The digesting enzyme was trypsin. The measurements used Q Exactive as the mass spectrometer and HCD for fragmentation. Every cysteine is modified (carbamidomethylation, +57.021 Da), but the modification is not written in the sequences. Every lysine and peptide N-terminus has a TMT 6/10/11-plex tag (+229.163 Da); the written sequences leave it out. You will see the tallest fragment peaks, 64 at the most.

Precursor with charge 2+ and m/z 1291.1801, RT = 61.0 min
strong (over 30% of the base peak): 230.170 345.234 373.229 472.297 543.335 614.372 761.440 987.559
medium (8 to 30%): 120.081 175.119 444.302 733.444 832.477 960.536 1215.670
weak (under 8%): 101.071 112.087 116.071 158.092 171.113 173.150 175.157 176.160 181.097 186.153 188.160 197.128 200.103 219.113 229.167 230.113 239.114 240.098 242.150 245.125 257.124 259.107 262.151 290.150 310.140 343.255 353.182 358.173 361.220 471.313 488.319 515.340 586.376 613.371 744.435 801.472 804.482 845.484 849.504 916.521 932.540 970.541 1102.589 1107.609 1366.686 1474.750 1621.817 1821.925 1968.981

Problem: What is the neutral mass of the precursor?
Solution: Multiplying (m/z − 1.00728) by 2 gives a neutral mass of 2580.346 Da.

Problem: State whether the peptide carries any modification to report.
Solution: Yes, the peptide has methylation on E1.

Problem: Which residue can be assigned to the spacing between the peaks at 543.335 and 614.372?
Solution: A residue mass of 71.037, that of alanine (A), matches the observed gap of 71.037.

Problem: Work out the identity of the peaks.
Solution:
175.119 y1
262.151 y2
488.319 y4
744.435 y6
845.484 y7
916.521 y8
987.559 y9
1102.589 y10
1215.670 y11
1474.750 y14
1621.817 y15
373.229 b1
472.297 b2
543.335 b3
614.372 b4
761.440 b5
832.477 b6
960.536 b7
1107.609 b8
1366.686 b11
158.092 y1-NH3
245.125 y2-NH3
970.541 y9-NH3
345.234 a1
444.302 a2
515.340 a3
586.376 a4
733.444 a5
804.482 a6
932.540 a7
171.113 internal VA
200.103 internal AQ
219.113 internal AF
230.113 internal TQ
242.150 internal QL
257.124 internal QQ
290.150 internal AAF
358.173 internal TQQ
101.071 immonium Q
112.087 immonium R-NH3
120.081 immonium F
230.170 whole tag

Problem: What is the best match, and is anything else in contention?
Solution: E[+14.0157]VAAFAQFGSDLDAATQQLLSR
Conf.: very likely, 90%

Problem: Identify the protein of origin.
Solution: ATP synthase F(1) complex subunit alpha, mitochondrial (Atp5f1a, Q03265), residues 442 to 463.